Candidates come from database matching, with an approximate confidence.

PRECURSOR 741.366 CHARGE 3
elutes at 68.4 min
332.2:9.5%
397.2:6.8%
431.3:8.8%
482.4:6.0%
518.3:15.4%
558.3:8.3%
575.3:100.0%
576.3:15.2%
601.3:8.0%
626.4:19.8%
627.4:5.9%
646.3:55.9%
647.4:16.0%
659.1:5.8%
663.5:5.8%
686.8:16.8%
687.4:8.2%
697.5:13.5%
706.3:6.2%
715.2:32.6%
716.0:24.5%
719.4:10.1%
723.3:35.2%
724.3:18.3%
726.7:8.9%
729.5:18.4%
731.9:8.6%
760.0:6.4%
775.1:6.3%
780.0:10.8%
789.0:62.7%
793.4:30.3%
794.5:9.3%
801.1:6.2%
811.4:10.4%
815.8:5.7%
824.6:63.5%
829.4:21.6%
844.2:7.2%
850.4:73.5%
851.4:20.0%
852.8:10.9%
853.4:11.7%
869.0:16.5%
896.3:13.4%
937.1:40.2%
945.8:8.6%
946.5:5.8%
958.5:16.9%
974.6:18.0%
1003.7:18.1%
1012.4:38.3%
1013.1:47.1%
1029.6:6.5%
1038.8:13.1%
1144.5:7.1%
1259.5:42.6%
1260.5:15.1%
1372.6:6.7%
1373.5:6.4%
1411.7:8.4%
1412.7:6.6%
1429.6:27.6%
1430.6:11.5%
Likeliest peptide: VVSSLDDIEADDLGFAGSVGQK (confidence 99%)
Intensity explained: 75%
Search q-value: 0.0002
Neutral mass: 2221.076 Da
Peak labels:
332.2:9.5% y3
397.2:6.8% y8++
431.3:8.8% y4
482.4:6.0% y10++
518.3:15.4% y5
558.3:8.3% y6-NH3
575.3:100.0% y6
576.3:15.2% y6 iso1
601.3:8.0% b6
626.4:19.8% n/a
627.4:5.9% n/a
646.3:55.9% y7
647.4:16.0% y7 iso1
659.1:5.8% n/a
663.5:5.8% n/a
686.8:16.8% b13++
687.4:8.2% n/a
697.5:13.5% y14++
706.3:6.2% b14-H2O++
715.2:32.6% b14++
716.0:24.5% n/a
719.4:10.1% n/a
723.3:35.2% n/a
724.3:18.3% n/a
726.7:8.9% n/a
729.5:18.4% n/a
731.9:8.6% n/a
760.0:6.4% n/a
775.1:6.3% n/a
780.0:10.8% b15-H2O++
789.0:62.7% b15++
793.4:30.3% y8
794.5:9.3% y8 iso1
801.1:6.2% n/a
811.4:10.4% y16++ or b8-H2O
815.8:5.7% n/a
824.6:63.5% b16++
829.4:21.6% b8
844.2:7.2% n/a
850.4:73.5% y9
851.4:20.0% y9 iso1
852.8:10.9% b17++
853.4:11.7% n/a
869.0:16.5% y17++
896.3:13.4% b18++
937.1:40.2% b19-H2O++
945.8:8.6% b19++
946.5:5.8% n/a
958.5:16.9% b9
974.6:18.0% b20++
1003.7:18.1% n/a
1012.4:38.3% y20++
1013.1:47.1% n/a
1029.6:6.5% n/a
1038.8:13.1% b21++
1144.5:7.1% b11
1259.5:42.6% b12
1260.5:15.1% b12 iso1
1372.6:6.7% b13
1373.5:6.4% b13 iso1
1411.7:8.4% n/a
1412.7:6.6% n/a
1429.6:27.6% b14
1430.6:11.5% b14 iso1

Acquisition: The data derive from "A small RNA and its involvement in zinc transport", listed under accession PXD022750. Source species: Haloferax volcanii. Recorded for this sample: strain: H66; genotype: wild type; material: cells; extract: cytosolic fraction; medium: Hv-Ca medium with uracil; time: exponential phase (OD650 0.6-0.74). The protease here was trypsin. Instrument and fragmentation method: LTQ Orbitrap Velos, CID. Low-resolution MS/MS; allow 0.5 m/z on fragment masses.